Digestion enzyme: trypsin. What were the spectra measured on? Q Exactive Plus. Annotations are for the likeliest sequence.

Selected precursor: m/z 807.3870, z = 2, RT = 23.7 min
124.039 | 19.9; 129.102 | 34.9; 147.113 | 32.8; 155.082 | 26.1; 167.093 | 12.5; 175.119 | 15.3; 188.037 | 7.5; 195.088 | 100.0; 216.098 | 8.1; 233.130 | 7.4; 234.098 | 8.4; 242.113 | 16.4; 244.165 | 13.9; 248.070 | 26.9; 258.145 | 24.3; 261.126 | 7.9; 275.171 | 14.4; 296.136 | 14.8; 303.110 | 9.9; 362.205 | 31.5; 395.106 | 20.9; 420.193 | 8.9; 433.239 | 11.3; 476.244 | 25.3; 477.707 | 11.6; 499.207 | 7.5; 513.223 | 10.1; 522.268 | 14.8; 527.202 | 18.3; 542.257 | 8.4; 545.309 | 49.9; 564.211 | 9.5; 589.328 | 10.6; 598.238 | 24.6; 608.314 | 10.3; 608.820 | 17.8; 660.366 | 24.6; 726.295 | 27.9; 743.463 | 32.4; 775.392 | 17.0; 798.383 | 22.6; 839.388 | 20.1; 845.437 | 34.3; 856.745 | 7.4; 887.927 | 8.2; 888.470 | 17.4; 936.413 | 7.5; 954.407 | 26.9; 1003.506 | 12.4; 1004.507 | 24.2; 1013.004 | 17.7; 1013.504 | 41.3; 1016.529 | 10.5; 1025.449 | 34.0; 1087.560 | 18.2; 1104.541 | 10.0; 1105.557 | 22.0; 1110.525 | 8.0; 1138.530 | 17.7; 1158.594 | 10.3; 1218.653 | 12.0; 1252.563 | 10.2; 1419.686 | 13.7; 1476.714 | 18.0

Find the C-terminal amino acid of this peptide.
It is lysine (K).

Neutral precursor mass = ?
Using (m/z − 1.00728) × 2, the mass is 1612.759 Da.

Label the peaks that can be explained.
b2 = 195.09; y1-H2O = 129.10; b10 = 1025.45; y1 = 147.11; y3 = 362.21; b7 = 726.30; b9 = 954.41; y4 = 476.24; b6 = 598.24; y6 = 660.37; y2-NH3 = 258.15; parent-H2O++ = 798.38; b8 = 839.39; b5 = 527.20; y10 = 1087.56; y14 = 1476.71; b11 = 1138.53; y8 = 888.47; y7 = 775.39; b3 = 296.14; y2 = 275.17; y13 = 1419.69; a2 = 167.09; b9++ = 477.71; y5 = 589.33; y9 = 1016.53; y11 = 1158.59; b12 = 1252.56; b10++ = 513.22; internal C[Carbamidomethyl]AA = 303.11; b8++ = 420.19; internal SQ = 216.10; b9-H2O = 936.41; a5 = 499.21

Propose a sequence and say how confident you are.
HGTC[Carbamidomethyl]AAQLDALNSQK (high, 99%)

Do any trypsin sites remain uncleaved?
No, none.

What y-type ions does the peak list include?
y1, y2, y3, y4, y5, y6, y7, y8, y9, y10, y11, y13 and y14.

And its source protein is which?
Ribonuclease T2 (A0A8C0PR43), residues 365 to 379; number of other genes with the same peptide: 3.